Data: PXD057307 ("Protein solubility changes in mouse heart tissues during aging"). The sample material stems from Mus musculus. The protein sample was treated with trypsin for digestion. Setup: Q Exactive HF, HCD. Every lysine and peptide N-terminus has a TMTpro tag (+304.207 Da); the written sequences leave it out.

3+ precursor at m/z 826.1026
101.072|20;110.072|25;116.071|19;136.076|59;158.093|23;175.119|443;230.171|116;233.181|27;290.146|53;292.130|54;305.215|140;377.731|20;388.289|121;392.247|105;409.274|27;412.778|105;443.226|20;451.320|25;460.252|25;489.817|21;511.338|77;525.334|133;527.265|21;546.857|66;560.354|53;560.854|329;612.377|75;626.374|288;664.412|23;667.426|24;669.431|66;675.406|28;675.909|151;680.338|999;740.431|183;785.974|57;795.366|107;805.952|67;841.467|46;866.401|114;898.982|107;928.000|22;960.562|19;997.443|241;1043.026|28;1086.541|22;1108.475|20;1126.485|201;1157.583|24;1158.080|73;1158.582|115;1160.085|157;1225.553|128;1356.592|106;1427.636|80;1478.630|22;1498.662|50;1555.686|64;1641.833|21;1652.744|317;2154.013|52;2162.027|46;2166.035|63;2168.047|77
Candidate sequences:
1) SKPGAAMVEMADGYAVDR - high
PTMs: only the fixed ones | Elemental formula: C94[13C]14H176N24[15N]4O33S2 | Explained intensity: 75% | Bond coverage: 15 of 17 | Taxon: Mus musculus | Observed mass: 2475.286 Da | Order not fixed by the main ion series: G13-Y14, A15-V16
Explained peaks:
101.072|20 "unassigned";110.072|25 "unassigned";116.071|19 "unassigned";136.076|59 "immonium Y";158.093|23 "y1-NH3";175.119|443 "y1";230.171|116 "unassigned";233.181|27 "unassigned";290.146|53 "y2";292.130|54 "int(GYA)";305.215|140 "cleaved tag";377.731|20 "unassigned";388.289|121 "unassigned";392.247|105 "b1";409.274|27 "unassigned";412.778|105 "b2 2+";443.226|20 "y4-NH3";451.320|25 "unassigned";460.252|25 "y4";489.817|21 "b4 2+";511.338|77 "unassigned";525.334|133 "b5 2+";527.265|21 "int(PGAAMV)";546.857|66 "unassigned";560.354|53 "unassigned";560.854|329 "b6 2+";612.377|75 "unassigned";626.374|288 "b7 2+";664.412|23 "unassigned";667.426|24 "unassigned";669.431|66 "unassigned";675.406|28 "unassigned";675.909|151 "b8 2+";680.338|999 "y6";740.431|183 "b9 2+";785.974|57 "unassigned";795.366|107 "y7";805.952|67 "b10 2+";841.467|46 "b11 2+";866.401|114 "y8";898.982|107 "b12 2+";928.000|22 "unassigned";960.562|19 "unassigned";997.443|241 "y9";1043.026|28 "y17 2+";1086.541|22 "unassigned";1108.475|20 "y10-H2O";1126.485|201 "y10";1157.583|24 "unassigned";1158.080|73 "unassigned";1158.582|115 "unassigned";1160.085|157 "unassigned";1225.553|128 "y11";1356.592|106 "y12";1427.636|80 "y13";1478.630|22 "unassigned";1498.662|50 "y14";1555.686|64 "y15";1641.833|21 "unassigned";1652.744|317 "y16";2154.013|52 "unassigned";2162.027|46 "unassigned";2166.035|63 "unassigned";2168.047|77 "unassigned"